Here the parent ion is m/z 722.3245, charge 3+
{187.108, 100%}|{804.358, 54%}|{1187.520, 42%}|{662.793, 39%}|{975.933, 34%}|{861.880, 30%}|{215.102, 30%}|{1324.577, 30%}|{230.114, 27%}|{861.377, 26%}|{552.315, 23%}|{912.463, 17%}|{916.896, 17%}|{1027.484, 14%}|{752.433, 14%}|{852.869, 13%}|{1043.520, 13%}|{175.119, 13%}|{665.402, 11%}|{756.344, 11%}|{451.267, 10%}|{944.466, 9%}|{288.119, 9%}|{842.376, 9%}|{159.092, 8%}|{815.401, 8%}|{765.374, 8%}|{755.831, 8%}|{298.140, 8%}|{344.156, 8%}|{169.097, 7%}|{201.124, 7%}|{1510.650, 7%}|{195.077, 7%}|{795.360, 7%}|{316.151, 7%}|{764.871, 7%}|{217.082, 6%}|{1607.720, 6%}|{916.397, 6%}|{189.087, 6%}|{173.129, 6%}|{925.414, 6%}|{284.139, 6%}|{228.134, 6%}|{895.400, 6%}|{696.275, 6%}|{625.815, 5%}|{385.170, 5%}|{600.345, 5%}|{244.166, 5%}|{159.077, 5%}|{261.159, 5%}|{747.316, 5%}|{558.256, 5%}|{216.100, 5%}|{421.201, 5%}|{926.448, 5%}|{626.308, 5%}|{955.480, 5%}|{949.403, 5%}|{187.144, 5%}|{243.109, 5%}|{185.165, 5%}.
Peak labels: y1 +R 175.119, y3 +YL 451.267, y4 +T 552.315, y5 +L 665.402, y6 +S 752.433, y7 +C[Carbamidomethyl] 912.463, y8 +D 1027.484, y9 +C[Carbamidomethyl] 1187.520, y10 +H 1324.577, y10^2+ 662.793, y11 +W 1510.650, y11^2+ 755.831, y12 +P 1607.720, y12^2+ 804.358, y13^2+ +N 861.377, y14^2+ +Q 925.414, y15^2+ +T 975.933, b2 +DV 215.102, b3 +T 316.151, b5 +QN 558.256, y11-NH3^2+ 747.316, y12-H2O^2+ 795.360, y13-NH3^2+ 852.869, y14-H2O^2+ 916.397, y14-NH3^2+ 916.896, b3-H2O 298.140, a2 187.108, internal VT-CO 173.129, internal VT 201.124, internal TQ 230.114, internal QN 243.109, internal PW 284.139, internal TQN 344.156, internal PWH 421.201, imm W 159.092, y13^2+ 13C 861.880
Sequence: DVTQNPWHC[Carbamidomethyl]DC[Carbamidomethyl]SLTYLR
Confidence: confident
PTMs: carbamidomethylation on C9 and carbamidomethylation on C11 | Error: +2.3 ppm | Protein: Platelet glycoprotein IX (GP9, P14770) | Protein positions: 81-97 | Species: Homo sapiens | Measured neutral mass: 2163.952 Da | Order not fixed by the main ion series: D1-V2, Y15-L16

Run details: The biological source of the sample is Homo sapiens. Sample conditions: material: peripheral blood mononuclear cell nuclear extract; treatment: none (nuclear proteome); extract: nuclear extract, FASP digest; method: label-free, UPS2 spike-in. Dissociation method: HCD.